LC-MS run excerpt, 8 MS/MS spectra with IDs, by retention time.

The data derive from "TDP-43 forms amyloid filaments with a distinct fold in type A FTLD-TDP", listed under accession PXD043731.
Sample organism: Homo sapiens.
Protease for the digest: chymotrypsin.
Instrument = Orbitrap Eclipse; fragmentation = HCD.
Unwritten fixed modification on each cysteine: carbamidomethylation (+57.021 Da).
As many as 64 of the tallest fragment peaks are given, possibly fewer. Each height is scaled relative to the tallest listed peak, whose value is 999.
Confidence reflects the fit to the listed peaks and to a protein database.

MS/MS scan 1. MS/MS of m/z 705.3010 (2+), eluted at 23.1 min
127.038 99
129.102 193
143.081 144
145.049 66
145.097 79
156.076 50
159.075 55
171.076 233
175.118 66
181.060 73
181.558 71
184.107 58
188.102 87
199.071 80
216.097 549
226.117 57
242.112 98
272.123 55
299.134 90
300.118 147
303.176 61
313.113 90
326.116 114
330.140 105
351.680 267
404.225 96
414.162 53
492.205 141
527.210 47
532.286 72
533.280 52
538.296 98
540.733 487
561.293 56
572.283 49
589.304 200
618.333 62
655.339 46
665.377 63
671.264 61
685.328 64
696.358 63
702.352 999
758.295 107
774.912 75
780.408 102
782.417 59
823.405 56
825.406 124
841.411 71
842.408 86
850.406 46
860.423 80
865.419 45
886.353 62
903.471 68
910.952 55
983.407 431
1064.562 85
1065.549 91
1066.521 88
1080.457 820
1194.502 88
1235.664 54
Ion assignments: [(326.116, "y2 +CF"), (671.264, "y5 +KGC"), (758.295, "y6 +S"), (886.353, "y7 +Q"), (983.407, "y8 +P"), (492.205, "y8++"), (1080.457, "y9 +P"), (540.733, "y9++"), (1194.502, "y10 +N"), (216.097, "b2 +SQ"), (330.140, "b3 +N"), (199.071, "b2-NH3"), (313.113, "b3-NH3"), (850.406, "b8-NH3"), (188.102, "a2"), (538.296, "internal-PPQSK")]
Match: SQNPPQSKGCCF (very high, 99%)
Backbone bonds with an ion: 7 of 11; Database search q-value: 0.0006; Precursor neutral mass: 1408.587 Da

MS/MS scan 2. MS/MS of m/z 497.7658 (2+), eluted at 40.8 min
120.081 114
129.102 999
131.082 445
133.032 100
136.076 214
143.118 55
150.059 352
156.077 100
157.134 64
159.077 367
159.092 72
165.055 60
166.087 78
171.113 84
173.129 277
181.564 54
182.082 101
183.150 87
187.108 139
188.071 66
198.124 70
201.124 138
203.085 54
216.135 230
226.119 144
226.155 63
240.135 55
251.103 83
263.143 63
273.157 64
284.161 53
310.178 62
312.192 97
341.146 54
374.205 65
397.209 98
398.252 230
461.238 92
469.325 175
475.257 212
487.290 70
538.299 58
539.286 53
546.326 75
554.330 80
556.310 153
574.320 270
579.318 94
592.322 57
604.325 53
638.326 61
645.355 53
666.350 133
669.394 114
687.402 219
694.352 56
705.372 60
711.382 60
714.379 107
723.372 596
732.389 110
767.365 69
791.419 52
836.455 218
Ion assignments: [(150.059, "y1 +M"), (263.143, "y2 +L"), (579.318, "y5 +KTS"), (666.350, "y6 +S"), (723.372, "y7 +G"), (836.455, "y8 +L"), (159.077, "b2 +SA"), (645.355, "b7"), (732.389, "b8 +S"), (714.379, "b8-H2O"), (131.082, "a2"), (273.157, "internal-GSK"), (374.205, "internal-GSKT")]
Match: SALGSKTSLM (very high, 99%)
Backbone bonds with an ion: 7 of 9; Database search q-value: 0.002; Precursor neutral mass: 993.517 Da

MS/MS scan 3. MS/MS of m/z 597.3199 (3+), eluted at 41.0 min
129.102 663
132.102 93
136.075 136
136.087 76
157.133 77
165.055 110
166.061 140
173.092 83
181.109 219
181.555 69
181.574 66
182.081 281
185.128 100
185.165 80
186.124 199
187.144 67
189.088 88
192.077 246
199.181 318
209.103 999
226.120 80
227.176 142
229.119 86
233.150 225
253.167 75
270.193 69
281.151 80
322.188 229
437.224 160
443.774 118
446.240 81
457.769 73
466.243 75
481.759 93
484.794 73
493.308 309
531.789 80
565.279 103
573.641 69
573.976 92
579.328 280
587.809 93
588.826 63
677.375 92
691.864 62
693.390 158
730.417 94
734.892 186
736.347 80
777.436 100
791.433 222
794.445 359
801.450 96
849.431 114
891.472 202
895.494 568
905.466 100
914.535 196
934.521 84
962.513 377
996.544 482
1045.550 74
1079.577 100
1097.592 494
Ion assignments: [(182.081, "y1 +Y"), (693.390, "y5"), (794.445, "y6 +T"), (895.494, "y7 +T"), (996.544, "y8 +T"), (1097.592, "y9 +T"), (677.375, "y12++ +AGK"), (734.892, "y13++ +D"), (791.433, "y14++ +I"), (573.641, "y15+++ +H"), (209.103, "b2 +AH"), (322.188, "b3 +I"), (565.279, "b6 +DAG"), (691.864, "b13++"), (1079.577, "y9-H2O"), (181.109, "a2"), (186.124, "internal-GK"), (199.181, "internal-IL-CO"), (227.176, "internal-IL"), (229.119, "internal-ID"), (270.193, "internal-RI"), (136.075, "imm. Y"), (573.976, "y15+++ isotope")]
Match: AHIDAGKTTTTERILY (very high, 99%)
Backbone bonds with an ion: 12 of 15; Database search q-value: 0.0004; Precursor neutral mass: 1788.938 Da

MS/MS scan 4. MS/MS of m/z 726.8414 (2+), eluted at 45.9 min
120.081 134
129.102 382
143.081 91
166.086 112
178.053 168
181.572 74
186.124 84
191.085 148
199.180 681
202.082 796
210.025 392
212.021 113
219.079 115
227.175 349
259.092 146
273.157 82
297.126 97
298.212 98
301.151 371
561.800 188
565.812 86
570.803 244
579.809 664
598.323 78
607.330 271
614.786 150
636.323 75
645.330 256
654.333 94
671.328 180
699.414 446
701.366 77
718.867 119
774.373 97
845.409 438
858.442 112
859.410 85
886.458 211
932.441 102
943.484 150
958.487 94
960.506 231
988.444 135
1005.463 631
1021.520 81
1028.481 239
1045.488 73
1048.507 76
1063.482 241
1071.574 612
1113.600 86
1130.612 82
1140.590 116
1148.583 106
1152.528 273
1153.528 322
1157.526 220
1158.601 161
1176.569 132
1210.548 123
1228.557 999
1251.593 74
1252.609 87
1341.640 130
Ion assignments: [(1005.463, "y8"), (1152.528, "y9 +F"), (1251.593, "y10 +V"), (202.082, "b2 +SN"), (301.151, "b3 +V"), (701.366, "b6 +FPR"), (1048.507, "b9 +PSY"), (1176.569, "b10 +Q"), (259.092, "y2-H2O"), (988.444, "y8-NH3"), (273.157, "a3"), (1148.583, "a10"), (120.081, "imm. F"), (1153.528, "y9 isotope")]
Match: SNVFPRPSYQEE (very high, 99%)
Backbone bonds with an ion: 6 of 11; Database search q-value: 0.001; Precursor neutral mass: 1451.668 Da

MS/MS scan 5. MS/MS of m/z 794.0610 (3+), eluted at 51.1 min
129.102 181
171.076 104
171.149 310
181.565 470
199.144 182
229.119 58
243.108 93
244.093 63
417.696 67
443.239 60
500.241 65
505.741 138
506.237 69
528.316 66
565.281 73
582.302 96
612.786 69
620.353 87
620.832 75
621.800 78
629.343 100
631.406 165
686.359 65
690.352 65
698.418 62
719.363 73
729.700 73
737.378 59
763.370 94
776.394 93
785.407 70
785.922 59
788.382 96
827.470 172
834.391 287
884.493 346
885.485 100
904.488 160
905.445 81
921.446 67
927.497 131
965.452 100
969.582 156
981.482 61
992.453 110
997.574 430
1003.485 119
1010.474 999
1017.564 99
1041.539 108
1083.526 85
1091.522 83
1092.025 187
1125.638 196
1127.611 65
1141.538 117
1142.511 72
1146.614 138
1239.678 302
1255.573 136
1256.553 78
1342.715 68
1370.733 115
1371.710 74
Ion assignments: [(1010.474, "y9"), (505.741, "y9++"), (1255.573, "y11 +NM"), (1091.522, "y19++"), (199.144, "b2 +VV"), (698.418, "b6"), (827.470, "b7 +E"), (884.493, "b8 +G"), (997.574, "b9 +I"), (1125.638, "b10 +Q"), (1239.678, "b11 +N"), (1370.733, "b12 +M"), (992.453, "y9-H2O"), (171.149, "a2"), (969.582, "a9"), (788.382, "p-NH3+++"), (582.302, "internal-PNVRD"), (719.363, "internal-PNVRDH"), (1092.025, "y19++ isotope")]
Match: VVTERIEGIQNMPNVRDHDAS (high, 90%)
Backbone bonds with an ion: 8 of 20; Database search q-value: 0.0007; Precursor neutral mass: 2379.161 Da

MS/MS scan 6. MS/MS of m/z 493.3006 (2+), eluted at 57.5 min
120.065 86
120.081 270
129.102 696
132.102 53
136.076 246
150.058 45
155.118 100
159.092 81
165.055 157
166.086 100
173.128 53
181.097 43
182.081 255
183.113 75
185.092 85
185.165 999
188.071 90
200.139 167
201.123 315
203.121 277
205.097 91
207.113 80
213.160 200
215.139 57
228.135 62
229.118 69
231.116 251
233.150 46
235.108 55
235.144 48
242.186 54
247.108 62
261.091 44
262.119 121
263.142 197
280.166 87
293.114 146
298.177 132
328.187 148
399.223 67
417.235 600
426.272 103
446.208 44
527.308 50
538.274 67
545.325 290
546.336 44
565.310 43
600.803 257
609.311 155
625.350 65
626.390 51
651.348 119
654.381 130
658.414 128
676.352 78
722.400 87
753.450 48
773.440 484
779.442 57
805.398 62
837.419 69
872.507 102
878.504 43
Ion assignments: [(120.065, "y1 +T"), (233.150, "y2 +L"), (417.235, "y4 +PS"), (545.325, "y5 +K"), (658.414, "y6 +I"), (773.440, "y7 +D"), (872.507, "y8 +V"), (213.160, "b2 +LV"), (328.187, "b3 +D"), (753.450, "b7"), (215.139, "y2-H2O"), (399.223, "y4-H2O"), (185.165, "a2"), (280.166, "internal-PSL-H2O"), (298.177, "internal-PSL"), (426.272, "internal-IKPS")]
Match: LVDIKPSLT (very high, 99%)
Backbone bonds with an ion: 7 of 8; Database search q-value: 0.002; Precursor neutral mass: 984.587 Da

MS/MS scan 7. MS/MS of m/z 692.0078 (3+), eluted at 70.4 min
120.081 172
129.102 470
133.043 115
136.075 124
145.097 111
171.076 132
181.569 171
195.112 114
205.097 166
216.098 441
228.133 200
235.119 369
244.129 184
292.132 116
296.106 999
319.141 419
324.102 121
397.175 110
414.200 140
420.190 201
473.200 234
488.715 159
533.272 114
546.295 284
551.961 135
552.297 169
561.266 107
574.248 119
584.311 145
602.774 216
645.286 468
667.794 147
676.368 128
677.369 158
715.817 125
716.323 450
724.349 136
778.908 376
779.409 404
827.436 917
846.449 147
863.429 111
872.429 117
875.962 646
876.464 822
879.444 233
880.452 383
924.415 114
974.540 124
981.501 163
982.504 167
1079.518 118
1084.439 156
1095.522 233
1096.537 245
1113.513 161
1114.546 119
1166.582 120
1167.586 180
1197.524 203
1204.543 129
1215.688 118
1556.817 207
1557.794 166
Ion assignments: [(292.132, "y2 +CL"), (846.449, "y7"), (974.540, "y8 +K"), (1215.688, "y11 +AAV"), (1556.817, "y14 +PED"), (778.908, "y14++"), (551.961, "y15+++ +P"), (875.962, "y16++ +P"), (584.311, "y16+++"), (324.102, "b2 +CY"), (133.043, "a1"), (296.106, "a2"), (136.075, "imm. Y"), (552.297, "y15+++ isotope"), (779.409, "y14++ isotope"), (876.464, "y16++ isotope")]
Match: CYPPPEDAAVKGRLVECL (high, 90%)
Backbone bonds with an ion: 7 of 17; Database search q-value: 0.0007; Precursor neutral mass: 2073.002 Da

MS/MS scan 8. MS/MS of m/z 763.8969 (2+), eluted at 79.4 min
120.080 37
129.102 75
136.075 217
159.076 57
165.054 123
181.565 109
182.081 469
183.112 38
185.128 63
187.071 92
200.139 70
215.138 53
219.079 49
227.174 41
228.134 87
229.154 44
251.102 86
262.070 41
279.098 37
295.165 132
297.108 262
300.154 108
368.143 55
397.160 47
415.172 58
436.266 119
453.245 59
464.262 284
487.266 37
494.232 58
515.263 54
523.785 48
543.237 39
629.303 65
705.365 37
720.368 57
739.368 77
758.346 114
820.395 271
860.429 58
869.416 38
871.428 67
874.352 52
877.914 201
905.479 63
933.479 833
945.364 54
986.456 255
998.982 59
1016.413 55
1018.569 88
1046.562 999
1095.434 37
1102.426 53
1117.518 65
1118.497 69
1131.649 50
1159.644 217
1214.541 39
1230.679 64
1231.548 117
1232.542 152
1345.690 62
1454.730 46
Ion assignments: [(182.081, "y1 +Y"), (297.108, "y2 +D"), (368.143, "y3 +A"), (228.134, "b3 +GVA"), (464.262, "b5 +VH"), (705.365, "b8 +PSG"), (820.395, "b9 +D"), (933.479, "b10 +I"), (1046.562, "b11 +I"), (523.785, "b11++"), (1159.644, "b12 +I"), (1230.679, "b13 +A"), (1345.690, "b14 +D"), (279.098, "y2-H2O"), (129.102, "a2"), (200.139, "a3"), (436.266, "a5"), (905.479, "a10"), (1018.569, "a11"), (1131.649, "a12"), (159.076, "internal-AD-CO"), (185.128, "internal-IA"), (187.071, "internal-AD"), (227.174, "internal-II"), (300.154, "internal-IAD"), (136.075, "imm. Y")]
Match: GVAVHPSGDIIIADY (very high, 99%)
Backbone bonds with an ion: 9 of 14; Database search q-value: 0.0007; Precursor neutral mass: 1525.779 Da